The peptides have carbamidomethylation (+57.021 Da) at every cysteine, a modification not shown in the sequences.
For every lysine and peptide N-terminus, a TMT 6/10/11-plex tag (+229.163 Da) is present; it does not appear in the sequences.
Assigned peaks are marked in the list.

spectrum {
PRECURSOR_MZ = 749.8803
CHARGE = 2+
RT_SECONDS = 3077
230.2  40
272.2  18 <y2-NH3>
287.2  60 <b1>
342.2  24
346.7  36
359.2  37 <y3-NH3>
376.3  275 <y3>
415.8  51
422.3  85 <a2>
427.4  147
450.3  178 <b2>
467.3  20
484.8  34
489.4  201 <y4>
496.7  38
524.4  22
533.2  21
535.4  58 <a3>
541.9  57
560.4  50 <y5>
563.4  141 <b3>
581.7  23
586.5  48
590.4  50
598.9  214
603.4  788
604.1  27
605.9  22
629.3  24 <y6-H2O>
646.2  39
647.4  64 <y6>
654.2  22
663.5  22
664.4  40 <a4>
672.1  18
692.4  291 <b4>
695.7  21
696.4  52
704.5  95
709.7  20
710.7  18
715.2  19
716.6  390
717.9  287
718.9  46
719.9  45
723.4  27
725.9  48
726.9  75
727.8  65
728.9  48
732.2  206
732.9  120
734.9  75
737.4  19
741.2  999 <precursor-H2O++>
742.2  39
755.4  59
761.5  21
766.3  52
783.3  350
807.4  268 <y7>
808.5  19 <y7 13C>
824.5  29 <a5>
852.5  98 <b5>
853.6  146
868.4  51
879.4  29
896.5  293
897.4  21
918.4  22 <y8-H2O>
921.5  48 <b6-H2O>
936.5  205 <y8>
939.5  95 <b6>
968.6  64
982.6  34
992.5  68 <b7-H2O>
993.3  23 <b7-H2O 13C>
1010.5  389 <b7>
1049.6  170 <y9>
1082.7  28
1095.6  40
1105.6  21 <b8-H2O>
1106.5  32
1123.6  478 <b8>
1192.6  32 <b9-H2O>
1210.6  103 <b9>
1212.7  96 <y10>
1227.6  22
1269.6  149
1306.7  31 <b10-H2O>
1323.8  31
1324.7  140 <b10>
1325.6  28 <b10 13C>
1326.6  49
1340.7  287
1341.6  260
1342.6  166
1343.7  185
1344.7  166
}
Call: GYLECSALSNR
Conf.: confident, 99%
Modified residues: only the fixed ones
Theoretical neutral mass: 1497.7449 Da
Mass error: +0.8 ppm
Explained intensity: 45%
Organism: Homo sapiens
Neutral mass: 1497.746 Da

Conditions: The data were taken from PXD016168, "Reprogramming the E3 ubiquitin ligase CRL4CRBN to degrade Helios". Taxon: Homo sapiens. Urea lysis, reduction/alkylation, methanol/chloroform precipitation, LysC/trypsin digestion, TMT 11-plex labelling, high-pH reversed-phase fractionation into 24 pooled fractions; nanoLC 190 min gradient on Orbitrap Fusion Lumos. Experimental condition: run type: fraction series; strain: Jurkat; material: cells; health: T-cell acute lymphoblastic leukemia cell line; time: 4 hours; tmt channels: vehicle (DMSO) x3, ALV1 1 µM, ALV2 1 µM; fraction: 10. Digest: trypsin. Fragment spectra were generated by CID and measured on Orbitrap Fusion Lumos. Low-resolution MS/MS; allow 0.5 m/z on fragment masses.